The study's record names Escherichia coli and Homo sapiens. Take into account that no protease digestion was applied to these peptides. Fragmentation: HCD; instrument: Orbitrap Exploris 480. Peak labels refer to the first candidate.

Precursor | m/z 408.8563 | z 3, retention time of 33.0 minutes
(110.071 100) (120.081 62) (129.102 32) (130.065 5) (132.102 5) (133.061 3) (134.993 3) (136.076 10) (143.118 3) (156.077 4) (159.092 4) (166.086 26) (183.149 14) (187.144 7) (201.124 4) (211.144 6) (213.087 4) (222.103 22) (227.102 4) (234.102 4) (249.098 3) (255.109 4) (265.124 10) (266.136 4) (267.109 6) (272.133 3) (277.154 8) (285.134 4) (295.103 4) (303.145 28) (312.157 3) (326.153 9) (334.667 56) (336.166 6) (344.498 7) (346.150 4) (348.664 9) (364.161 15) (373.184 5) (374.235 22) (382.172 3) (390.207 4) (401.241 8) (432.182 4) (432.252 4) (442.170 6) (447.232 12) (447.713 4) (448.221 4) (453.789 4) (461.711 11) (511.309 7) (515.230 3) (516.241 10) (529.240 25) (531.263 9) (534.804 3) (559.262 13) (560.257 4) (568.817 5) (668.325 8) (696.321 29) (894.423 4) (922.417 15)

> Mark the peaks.
| m/z | ion |
|---|---|
| 110.071 | immonium H |
| 120.081 | immonium F |
| 159.092 | immonium W |
| 166.086 | y1 |
| 227.102 | internal PE |
| 249.098 | internal EH-H2O |
| 255.109 | b2-NH3 |
| 265.124 | y4^2 |
| 267.109 | internal EH |
| 272.133 | b2 |
| 285.134 | y2-H2O |
| 303.145 | y2 |
| 346.150 | internal HPE-H2O |
| 348.664 | b5^2 |
| 364.161 | internal HPE |
| 373.184 | b3 |
| 461.711 | b7^2 |
| 529.240 | y4 |
| 559.262 | b4 |
| 668.325 | a5 |
| 696.321 | b5 |
| 894.423 | a7 |
| 922.417 | b7 |

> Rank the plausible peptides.
DRTWHPEHF (99%)

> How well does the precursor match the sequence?
The calculated m/z equals 408.8563; accordingly, the error equals -0.1 ppm.

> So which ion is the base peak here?
The identity of the m/z 110.071 peak is immonium H: the immonium ion of histidine.

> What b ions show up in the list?
b2, b3, b4, b5 and b7.